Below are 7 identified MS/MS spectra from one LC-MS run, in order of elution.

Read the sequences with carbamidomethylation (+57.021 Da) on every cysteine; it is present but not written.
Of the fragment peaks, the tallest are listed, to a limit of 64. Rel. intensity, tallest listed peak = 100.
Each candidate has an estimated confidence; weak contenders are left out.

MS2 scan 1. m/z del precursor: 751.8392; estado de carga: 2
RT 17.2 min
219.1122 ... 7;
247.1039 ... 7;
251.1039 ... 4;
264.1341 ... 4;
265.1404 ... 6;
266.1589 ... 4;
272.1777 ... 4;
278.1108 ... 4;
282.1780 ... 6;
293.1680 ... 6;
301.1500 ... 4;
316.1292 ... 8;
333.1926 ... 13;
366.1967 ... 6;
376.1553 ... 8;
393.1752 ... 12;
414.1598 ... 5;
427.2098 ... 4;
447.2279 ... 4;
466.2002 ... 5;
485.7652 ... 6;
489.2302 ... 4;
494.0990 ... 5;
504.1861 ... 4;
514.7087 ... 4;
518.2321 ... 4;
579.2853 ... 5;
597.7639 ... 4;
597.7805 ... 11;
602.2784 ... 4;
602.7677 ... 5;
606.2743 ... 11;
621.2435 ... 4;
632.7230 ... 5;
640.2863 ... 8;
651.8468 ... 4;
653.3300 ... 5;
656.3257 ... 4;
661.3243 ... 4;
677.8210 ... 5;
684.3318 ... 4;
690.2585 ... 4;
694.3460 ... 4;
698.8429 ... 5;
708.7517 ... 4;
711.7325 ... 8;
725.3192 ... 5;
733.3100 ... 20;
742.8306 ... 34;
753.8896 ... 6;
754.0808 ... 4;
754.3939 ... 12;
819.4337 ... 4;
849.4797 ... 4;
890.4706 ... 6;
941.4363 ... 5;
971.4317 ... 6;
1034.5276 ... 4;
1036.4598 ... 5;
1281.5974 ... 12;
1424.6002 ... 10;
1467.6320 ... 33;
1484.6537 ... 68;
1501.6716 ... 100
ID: QYTGNGECFLWK (0.90)
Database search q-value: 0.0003
Source protein: Oxidation resistance protein 1 (OXR1, Q08952)
Neutral mass: 1501.664 Da
Peak assignments:
219.1122 ... 7 <unknown>;
247.1039 ... 7 <unknown>;
251.1039 ... 4 <unknown>;
264.1341 ... 4 <a_2+>;
265.1404 ... 6 <unknown>;
266.1589 ... 4 <unknown>;
272.1777 ... 4 <unknown>;
278.1108 ... 4 <unknown>;
282.1780 ... 6 <unknown>;
293.1680 ... 6 <unknown>;
301.1500 ... 4 <unknown>;
316.1292 ... 8 <unknown>;
333.1926 ... 13 <y_2+>;
366.1967 ... 6 <unknown>;
376.1553 ... 8 <b_3-NH3+>;
393.1752 ... 12 <b_3+>;
414.1598 ... 5 <unknown>;
427.2098 ... 4 <unknown>;
447.2279 ... 4 <unknown>;
466.2002 ... 5 <unknown>;
485.7652 ... 6 <unknown>;
489.2302 ... 4 <unknown>;
494.0990 ... 5 <unknown>;
504.1861 ... 4 <unknown>;
514.7087 ... 4 <unknown>;
518.2321 ... 4 <y_8-H2O++>;
579.2853 ... 5 <unknown>;
597.7639 ... 4 <y_10-NH3++>;
597.7805 ... 11 <unknown>;
602.2784 ... 4 <unknown>;
602.7677 ... 5 <unknown>;
606.2743 ... 11 <y_10++>;
621.2435 ... 4 <unknown>;
632.7230 ... 5 <unknown>;
640.2863 ... 8 <unknown>;
651.8468 ... 4 <unknown>;
653.3300 ... 5 <unknown>;
656.3257 ... 4 <unknown>;
661.3243 ... 4 <unknown>;
677.8210 ... 5 <unknown>;
684.3318 ... 4 <unknown>;
690.2585 ... 4 <unknown>;
694.3460 ... 4 <unknown>;
698.8429 ... 5 <unknown>;
708.7517 ... 4 <unknown>;
711.7325 ... 8 <unknown>;
725.3192 ... 5 <unknown>;
733.3100 ... 20 <unknown>;
742.8306 ... 34 <parent-H2O++>;
753.8896 ... 6 <unknown>;
754.0808 ... 4 <unknown>;
754.3939 ... 12 <unknown>;
819.4337 ... 4 <unknown>;
849.4797 ... 4 <unknown>;
890.4706 ... 6 <unknown>;
941.4363 ... 5 <unknown>;
971.4317 ... 6 <unknown>;
1034.5276 ... 4 <unknown>;
1036.4598 ... 5 <y_8-NH3+>;
1281.5974 ... 12 <unknown>;
1424.6002 ... 10 <unknown>;
1467.6320 ... 33 <unknown>;
1484.6537 ... 68 <unknown>;
1501.6716 ... 100 <unknown>

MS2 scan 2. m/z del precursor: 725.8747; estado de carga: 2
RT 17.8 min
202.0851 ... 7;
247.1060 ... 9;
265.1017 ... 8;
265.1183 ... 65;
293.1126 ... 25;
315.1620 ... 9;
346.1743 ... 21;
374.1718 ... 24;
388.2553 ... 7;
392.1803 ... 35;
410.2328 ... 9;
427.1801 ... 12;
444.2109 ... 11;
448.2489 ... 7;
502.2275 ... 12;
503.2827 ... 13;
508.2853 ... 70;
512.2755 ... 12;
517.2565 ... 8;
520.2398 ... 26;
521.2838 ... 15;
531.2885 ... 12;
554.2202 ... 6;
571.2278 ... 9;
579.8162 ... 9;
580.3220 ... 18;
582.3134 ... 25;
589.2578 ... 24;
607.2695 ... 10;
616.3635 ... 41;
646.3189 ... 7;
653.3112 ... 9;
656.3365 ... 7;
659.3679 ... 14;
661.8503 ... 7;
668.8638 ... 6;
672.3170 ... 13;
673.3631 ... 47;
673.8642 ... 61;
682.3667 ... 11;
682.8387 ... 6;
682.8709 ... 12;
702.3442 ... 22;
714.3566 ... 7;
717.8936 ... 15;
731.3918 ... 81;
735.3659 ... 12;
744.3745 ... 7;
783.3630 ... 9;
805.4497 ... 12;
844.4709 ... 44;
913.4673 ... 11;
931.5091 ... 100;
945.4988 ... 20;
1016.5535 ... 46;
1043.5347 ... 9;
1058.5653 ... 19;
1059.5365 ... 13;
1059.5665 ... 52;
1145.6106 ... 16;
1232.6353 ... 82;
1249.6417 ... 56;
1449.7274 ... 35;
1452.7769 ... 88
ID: EYVQSLDLDQLK (0.99)
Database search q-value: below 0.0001
Source protein: Phospholipid-transporting ATPase accessory subunit CRF1 (YNR048W, P53740)
Neutral mass: 1449.735 Da
Peak assignments:
202.0851 ... 7 <unknown>;
247.1060 ... 9 <unknown>;
265.1017 ... 8 <unknown>;
265.1183 ... 65 <a_2+>;
293.1126 ... 25 <b_2+>;
315.1620 ... 9 <unknown>;
346.1743 ... 21 <unknown>;
374.1718 ... 24 <b_3-H2O+>;
388.2553 ... 7 <y_3+>;
392.1803 ... 35 <b_3+>;
410.2328 ... 9 <unknown>;
427.1801 ... 12 <unknown>;
444.2109 ... 11 <internal QSLD>;
448.2489 ... 7 <unknown>;
502.2275 ... 12 <b_4-H2O+>;
503.2827 ... 13 <y_4+>;
508.2853 ... 70 <unknown>;
512.2755 ... 12 <unknown>;
517.2565 ... 8 <unknown>;
520.2398 ... 26 <b_4+>;
521.2838 ... 15 <y_9-H2O++>;
531.2885 ... 12 <unknown>;
554.2202 ... 6 <unknown>;
571.2278 ... 9 <unknown>;
579.8162 ... 9 <y_10++>;
580.3220 ... 18 <unknown>;
582.3134 ... 25 <unknown>;
589.2578 ... 24 <b_5-H2O+>;
607.2695 ... 10 <b_5+>;
616.3635 ... 41 <y_5+>;
646.3189 ... 7 <unknown>;
653.3112 ... 9 <unknown>;
656.3365 ... 7 <unknown>;
659.3679 ... 14 <unknown>;
661.8503 ... 7 <unknown>;
668.8638 ... 6 <unknown>;
672.3170 ... 13 <unknown>;
673.3631 ... 47 <unknown>;
673.8642 ... 61 <unknown>;
682.3667 ... 11 <unknown>;
682.8387 ... 6 <unknown>;
682.8709 ... 12 <unknown>;
702.3442 ... 22 <b_6-H2O+>;
714.3566 ... 7 <y_6-NH3+>;
717.8936 ... 15 <unknown>;
731.3918 ... 81 <y_6+>;
735.3659 ... 12 <unknown>;
744.3745 ... 7 <unknown>;
783.3630 ... 9 <unknown>;
805.4497 ... 12 <unknown>;
844.4709 ... 44 <y_7+>;
913.4673 ... 11 <unknown>;
931.5091 ... 100 <y_8+>;
945.4988 ... 20 <unknown>;
1016.5535 ... 46 <unknown>;
1043.5347 ... 9 <unknown>;
1058.5653 ... 19 <unknown>;
1059.5365 ... 13 <unknown>;
1059.5665 ... 52 <y_9+>;
1145.6106 ... 16 <unknown>;
1232.6353 ... 82 <unknown>;
1249.6417 ... 56 <unknown>;
1449.7274 ... 35 <unknown>;
1452.7769 ... 88 <unknown>

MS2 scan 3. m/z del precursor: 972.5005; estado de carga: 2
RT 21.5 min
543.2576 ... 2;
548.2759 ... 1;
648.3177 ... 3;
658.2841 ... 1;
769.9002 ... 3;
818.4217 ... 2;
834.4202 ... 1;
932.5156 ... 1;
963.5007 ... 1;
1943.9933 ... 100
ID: YLEHDLELLGLTGVEDK (0.90)
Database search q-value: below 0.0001
Source protein: Phospholipid-transporting ATPase NEO1 (NEO1, P40527)
Neutral mass: 1942.986 Da
Peak assignments:
543.2576 ... 2 <b_4+>;
548.2759 ... 1 <unknown>;
648.3177 ... 3 <y_6+>;
658.2841 ... 1 <b_5+>;
769.9002 ... 3 <y_14++>;
818.4217 ... 2 <y_8+>;
834.4202 ... 1 <y_15++>;
932.5156 ... 1 <unknown>;
963.5007 ... 1 <parent-H2O++>;
1943.9933 ... 100 <parent+>

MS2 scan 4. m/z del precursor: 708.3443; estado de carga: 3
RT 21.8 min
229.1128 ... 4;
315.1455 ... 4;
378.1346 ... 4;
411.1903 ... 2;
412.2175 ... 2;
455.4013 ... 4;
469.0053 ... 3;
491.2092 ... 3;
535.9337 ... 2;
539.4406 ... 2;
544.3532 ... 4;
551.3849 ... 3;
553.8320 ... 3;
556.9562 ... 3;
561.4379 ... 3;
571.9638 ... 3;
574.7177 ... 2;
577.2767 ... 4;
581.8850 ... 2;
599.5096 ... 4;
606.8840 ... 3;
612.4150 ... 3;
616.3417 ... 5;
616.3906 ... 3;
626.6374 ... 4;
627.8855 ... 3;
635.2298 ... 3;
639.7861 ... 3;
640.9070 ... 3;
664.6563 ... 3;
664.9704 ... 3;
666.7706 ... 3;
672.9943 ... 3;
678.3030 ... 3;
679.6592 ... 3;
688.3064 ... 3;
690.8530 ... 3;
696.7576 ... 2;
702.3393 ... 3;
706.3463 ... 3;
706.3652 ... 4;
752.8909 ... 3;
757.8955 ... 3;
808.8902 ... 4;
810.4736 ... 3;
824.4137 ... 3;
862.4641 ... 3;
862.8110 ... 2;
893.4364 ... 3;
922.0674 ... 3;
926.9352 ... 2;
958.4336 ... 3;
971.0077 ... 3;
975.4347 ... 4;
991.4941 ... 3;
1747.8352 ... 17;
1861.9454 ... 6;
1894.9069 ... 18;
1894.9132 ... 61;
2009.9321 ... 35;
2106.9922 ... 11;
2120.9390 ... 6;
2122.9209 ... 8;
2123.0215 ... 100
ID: LDFDQETYHIGVQWFPK (0.90)
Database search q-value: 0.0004
Source protein: Vacuolar membrane protease (PFF1, P38244)
Neutral mass: 2122.011 Da
Peak assignments:
229.1128 ... 4 <unknown>;
315.1455 ... 4 <unknown>;
378.1346 ... 4 <unknown>;
411.1903 ... 2 <unknown>;
412.2175 ... 2 <unknown>;
455.4013 ... 4 <unknown>;
469.0053 ... 3 <unknown>;
491.2092 ... 3 <b_4+>;
535.9337 ... 2 <unknown>;
539.4406 ... 2 <unknown>;
544.3532 ... 4 <unknown>;
551.3849 ... 3 <unknown>;
553.8320 ... 3 <unknown>;
556.9562 ... 3 <unknown>;
561.4379 ... 3 <unknown>;
571.9638 ... 3 <unknown>;
574.7177 ... 2 <unknown>;
577.2767 ... 4 <unknown>;
581.8850 ... 2 <unknown>;
599.5096 ... 4 <unknown>;
606.8840 ... 3 <unknown>;
612.4150 ... 3 <unknown>;
616.3417 ... 5 <unknown>;
616.3906 ... 3 <unknown>;
626.6374 ... 4 <unknown>;
627.8855 ... 3 <unknown>;
635.2298 ... 3 <unknown>;
639.7861 ... 3 <unknown>;
640.9070 ... 3 <unknown>;
664.6563 ... 3 <unknown>;
664.9704 ... 3 <unknown>;
666.7706 ... 3 <unknown>;
672.9943 ... 3 <unknown>;
678.3030 ... 3 <unknown>;
679.6592 ... 3 <unknown>;
688.3064 ... 3 <unknown>;
690.8530 ... 3 <unknown>;
696.7576 ... 2 <unknown>;
702.3393 ... 3 <parent-H2O+++>;
706.3463 ... 3 <unknown>;
706.3652 ... 4 <unknown>;
752.8909 ... 3 <y_12++>;
757.8955 ... 3 <unknown>;
808.8902 ... 4 <unknown>;
810.4736 ... 3 <unknown>;
824.4137 ... 3 <unknown>;
862.4641 ... 3 <unknown>;
862.8110 ... 2 <unknown>;
893.4364 ... 3 <unknown>;
922.0674 ... 3 <unknown>;
926.9352 ... 2 <unknown>;
958.4336 ... 3 <unknown>;
971.0077 ... 3 <unknown>;
975.4347 ... 4 <unknown>;
991.4941 ... 3 <unknown>;
1747.8352 ... 17 <y_14+>;
1861.9454 ... 6 <unknown>;
1894.9069 ... 18 <unknown>;
1894.9132 ... 61 <y_15+>;
2009.9321 ... 35 <y_16+>;
2106.9922 ... 11 <unknown>;
2120.9390 ... 6 <unknown>;
2122.9209 ... 8 <unknown>;
2123.0215 ... 100 <parent+>

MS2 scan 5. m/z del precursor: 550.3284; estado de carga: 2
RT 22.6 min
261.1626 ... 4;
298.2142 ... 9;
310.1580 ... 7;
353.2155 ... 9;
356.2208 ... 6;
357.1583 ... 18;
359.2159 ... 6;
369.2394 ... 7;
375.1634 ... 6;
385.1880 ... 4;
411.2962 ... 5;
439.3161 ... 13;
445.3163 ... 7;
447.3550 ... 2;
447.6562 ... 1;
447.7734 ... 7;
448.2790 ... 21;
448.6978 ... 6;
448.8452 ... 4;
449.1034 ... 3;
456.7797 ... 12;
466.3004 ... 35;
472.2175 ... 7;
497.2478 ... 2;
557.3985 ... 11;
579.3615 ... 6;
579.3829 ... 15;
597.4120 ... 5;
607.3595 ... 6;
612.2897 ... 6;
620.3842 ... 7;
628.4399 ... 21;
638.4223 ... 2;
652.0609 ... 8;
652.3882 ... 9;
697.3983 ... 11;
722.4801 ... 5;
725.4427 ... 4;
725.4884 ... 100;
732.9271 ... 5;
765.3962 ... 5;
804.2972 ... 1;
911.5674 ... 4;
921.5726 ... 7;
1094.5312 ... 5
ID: STWPALALIK (0.90)
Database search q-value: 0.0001
Source protein: Triacylglycerol lipase 3 (TGL3, P40308)
Neutral mass: 1098.642 Da
Peak assignments:
261.1626 ... 4 <unknown>;
298.2142 ... 9 <unknown>;
310.1580 ... 7 <unknown>;
353.2155 ... 9 <internal PALA>;
356.2208 ... 6 <unknown>;
357.1583 ... 18 <b_3-H2O+>;
359.2159 ... 6 <unknown>;
369.2394 ... 7 <unknown>;
375.1634 ... 6 <b_3+>;
385.1880 ... 4 <internal TWP>;
411.2962 ... 5 <internal LALI>;
439.3161 ... 13 <unknown>;
445.3163 ... 7 <unknown>;
447.3550 ... 2 <unknown>;
447.6562 ... 1 <unknown>;
447.7734 ... 7 <y_8-NH3++>;
448.2790 ... 21 <unknown>;
448.6978 ... 6 <unknown>;
448.8452 ... 4 <unknown>;
449.1034 ... 3 <unknown>;
456.7797 ... 12 <unknown>;
466.3004 ... 35 <internal PALAL>;
472.2175 ... 7 <b_4+>;
497.2478 ... 2 <unknown>;
557.3985 ... 11 <y_5+>;
579.3615 ... 6 <unknown>;
579.3829 ... 15 <internal PALALI>;
597.4120 ... 5 <unknown>;
607.3595 ... 6 <unknown>;
612.2897 ... 6 <unknown>;
620.3842 ... 7 <unknown>;
628.4399 ... 21 <y_6+>;
638.4223 ... 2 <unknown>;
652.0609 ... 8 <unknown>;
652.3882 ... 9 <unknown>;
697.3983 ... 11 <unknown>;
722.4801 ... 5 <unknown>;
725.4427 ... 4 <unknown>;
725.4884 ... 100 <y_7+>;
732.9271 ... 5 <unknown>;
765.3962 ... 5 <unknown>;
804.2972 ... 1 <unknown>;
911.5674 ... 4 <y_8+>;
921.5726 ... 7 <unknown>;
1094.5312 ... 5 <unknown>

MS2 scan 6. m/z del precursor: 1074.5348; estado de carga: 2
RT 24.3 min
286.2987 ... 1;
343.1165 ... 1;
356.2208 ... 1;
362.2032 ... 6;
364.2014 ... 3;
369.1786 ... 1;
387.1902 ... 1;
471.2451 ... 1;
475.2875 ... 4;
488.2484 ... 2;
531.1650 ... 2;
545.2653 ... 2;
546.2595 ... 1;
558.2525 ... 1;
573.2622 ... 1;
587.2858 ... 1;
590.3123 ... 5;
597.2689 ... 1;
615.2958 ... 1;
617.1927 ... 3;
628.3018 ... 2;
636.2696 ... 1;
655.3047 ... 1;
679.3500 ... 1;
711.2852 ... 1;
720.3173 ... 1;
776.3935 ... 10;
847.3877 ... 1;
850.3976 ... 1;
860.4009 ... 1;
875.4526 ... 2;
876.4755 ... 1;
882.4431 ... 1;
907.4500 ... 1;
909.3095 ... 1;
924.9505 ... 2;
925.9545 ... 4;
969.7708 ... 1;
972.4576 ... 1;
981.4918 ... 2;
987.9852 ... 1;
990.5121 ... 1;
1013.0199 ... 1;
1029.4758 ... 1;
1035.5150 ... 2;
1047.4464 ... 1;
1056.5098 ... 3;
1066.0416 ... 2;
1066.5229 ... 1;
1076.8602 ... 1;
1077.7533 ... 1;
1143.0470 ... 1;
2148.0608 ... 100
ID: WLSTGSEDGIINVWDIGTGK (0.90)
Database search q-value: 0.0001
Source protein: SAGA complex/transcription factor TFIID complex subunit TAF5 (TAF5, P38129)
Neutral mass: 2147.055 Da
Peak assignments:
286.2987 ... 1 <unknown>;
343.1165 ... 1 <unknown>;
356.2208 ... 1 <unknown>;
362.2032 ... 6 <y_4+>;
364.2014 ... 3 <unknown>;
369.1786 ... 1 <unknown>;
387.1902 ... 1 <unknown>;
471.2451 ... 1 <unknown>;
475.2875 ... 4 <y_5+>;
488.2484 ... 2 <b_4+>;
531.1650 ... 2 <unknown>;
545.2653 ... 2 <b_5+>;
546.2595 ... 1 <unknown>;
558.2525 ... 1 <unknown>;
573.2622 ... 1 <unknown>;
587.2858 ... 1 <unknown>;
590.3123 ... 5 <y_6+>;
597.2689 ... 1 <unknown>;
615.2958 ... 1 <unknown>;
617.1927 ... 3 <unknown>;
628.3018 ... 2 <unknown>;
636.2696 ... 1 <unknown>;
655.3047 ... 1 <unknown>;
679.3500 ... 1 <unknown>;
711.2852 ... 1 <unknown>;
720.3173 ... 1 <unknown>;
776.3935 ... 10 <y_7+>;
847.3877 ... 1 <unknown>;
850.3976 ... 1 <unknown>;
860.4009 ... 1 <unknown>;
875.4526 ... 2 <y_8+>;
876.4755 ... 1 <unknown>;
882.4431 ... 1 <unknown>;
907.4500 ... 1 <unknown>;
909.3095 ... 1 <unknown>;
924.9505 ... 2 <y_18++>;
925.9545 ... 4 <unknown>;
969.7708 ... 1 <unknown>;
972.4576 ... 1 <unknown>;
981.4918 ... 2 <y_19++>;
987.9852 ... 1 <unknown>;
990.5121 ... 1 <unknown>;
1013.0199 ... 1 <unknown>;
1029.4758 ... 1 <unknown>;
1035.5150 ... 2 <unknown>;
1047.4464 ... 1 <unknown>;
1056.5098 ... 3 <unknown>;
1066.0416 ... 2 <unknown>;
1066.5229 ... 1 <unknown>;
1076.8602 ... 1 <unknown>;
1077.7533 ... 1 <unknown>;
1143.0470 ... 1 <unknown>;
2148.0608 ... 100 <parent+>

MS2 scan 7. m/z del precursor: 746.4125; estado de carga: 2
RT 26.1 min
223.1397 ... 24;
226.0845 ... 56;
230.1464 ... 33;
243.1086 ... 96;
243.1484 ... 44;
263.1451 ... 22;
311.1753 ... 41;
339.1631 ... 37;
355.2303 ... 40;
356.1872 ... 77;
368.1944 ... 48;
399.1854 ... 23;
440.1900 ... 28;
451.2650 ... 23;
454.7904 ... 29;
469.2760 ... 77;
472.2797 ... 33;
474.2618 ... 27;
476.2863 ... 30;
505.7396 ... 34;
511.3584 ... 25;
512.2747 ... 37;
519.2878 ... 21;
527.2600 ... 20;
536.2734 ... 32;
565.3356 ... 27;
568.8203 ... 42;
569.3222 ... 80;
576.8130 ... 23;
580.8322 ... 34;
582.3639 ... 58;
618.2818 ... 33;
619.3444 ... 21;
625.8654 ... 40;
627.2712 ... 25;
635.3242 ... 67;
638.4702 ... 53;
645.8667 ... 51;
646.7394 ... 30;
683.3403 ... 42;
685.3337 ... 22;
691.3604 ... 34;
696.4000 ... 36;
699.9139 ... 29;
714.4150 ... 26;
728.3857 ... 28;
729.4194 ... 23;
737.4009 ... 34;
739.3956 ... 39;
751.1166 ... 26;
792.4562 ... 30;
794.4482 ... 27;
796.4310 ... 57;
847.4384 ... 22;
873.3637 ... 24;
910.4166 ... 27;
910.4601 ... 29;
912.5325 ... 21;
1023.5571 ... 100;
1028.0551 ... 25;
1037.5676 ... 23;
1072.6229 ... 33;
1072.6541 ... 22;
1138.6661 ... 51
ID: NAGLILNLFELM(+15.99)K (0.99)
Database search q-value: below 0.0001
Source protein: Phosphatidylinositol 3-kinase VPS34 (VPS34, P22543)
Neutral mass: 1490.810 Da
Peak assignments:
223.1397 ... 24 <unknown>;
226.0845 ... 56 <b_3-NH3+>;
230.1464 ... 33 <unknown>;
243.1086 ... 96 <b_3+>;
243.1484 ... 44 <unknown>;
263.1451 ... 22 <unknown>;
311.1753 ... 41 <unknown>;
339.1631 ... 37 <b_4-NH3+>;
355.2303 ... 40 <internal AGLI>;
356.1872 ... 77 <b_4+>;
368.1944 ... 48 <unknown>;
399.1854 ... 23 <unknown>;
440.1900 ... 28 <unknown>;
451.2650 ... 23 <b_5-H2O+>;
454.7904 ... 29 <unknown>;
469.2760 ... 77 <b_5+>;
472.2797 ... 33 <unknown>;
474.2618 ... 27 <unknown>;
476.2863 ... 30 <unknown>;
505.7396 ... 34 <unknown>;
511.3584 ... 25 <unknown>;
512.2747 ... 37 <y_8++>;
519.2878 ... 21 <unknown>;
527.2600 ... 20 <unknown>;
536.2734 ... 32 <y_4+>;
565.3356 ... 27 <b_6-NH3+>;
568.8203 ... 42 <y_9++>;
569.3222 ... 80 <unknown>;
576.8130 ... 23 <unknown>;
580.8322 ... 34 <unknown>;
582.3639 ... 58 <b_6+>;
618.2818 ... 33 <unknown>;
619.3444 ... 21 <y_5-CH4SO+>;
625.8654 ... 40 <unknown>;
627.2712 ... 25 <unknown>;
635.3242 ... 67 <unknown>;
638.4702 ... 53 <unknown>;
645.8667 ... 51 <unknown>;
646.7394 ... 30 <unknown>;
683.3403 ... 42 <y_5+>;
685.3337 ... 22 <unknown>;
691.3604 ... 34 <unknown>;
696.4000 ... 36 <b_7+>;
699.9139 ... 29 <unknown>;
714.4150 ... 26 <parent-CH4SO++>;
728.3857 ... 28 <unknown>;
729.4194 ... 23 <unknown>;
737.4009 ... 34 <parent-H2O++>;
739.3956 ... 39 <unknown>;
751.1166 ... 26 <unknown>;
792.4562 ... 30 <b_8-NH3+>;
794.4482 ... 27 <unknown>;
796.4310 ... 57 <y_6+>;
847.4384 ... 22 <unknown>;
873.3637 ... 24 <unknown>;
910.4166 ... 27 <unknown>;
910.4601 ... 29 <y_7+>;
912.5325 ... 21 <unknown>;
1023.5571 ... 100 <y_8+>;
1028.0551 ... 25 <unknown>;
1037.5676 ... 23 <unknown>;
1072.6229 ... 33 <unknown>;
1072.6541 ... 22 <unknown>;
1138.6661 ... 51 <unknown>

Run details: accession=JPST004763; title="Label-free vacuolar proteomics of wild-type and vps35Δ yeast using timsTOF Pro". The material is from Saccharomyces cerevisiae. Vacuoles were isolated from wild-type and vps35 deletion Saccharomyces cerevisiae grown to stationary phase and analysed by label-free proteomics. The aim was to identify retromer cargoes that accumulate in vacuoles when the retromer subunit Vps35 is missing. Sample details: strain: BY4741; material: isolated vacuoles; genotype: vps35 deletion; time: stationary phase. The proteins had been digested by trypsin. Instrument for these spectra: timsTOF Pro.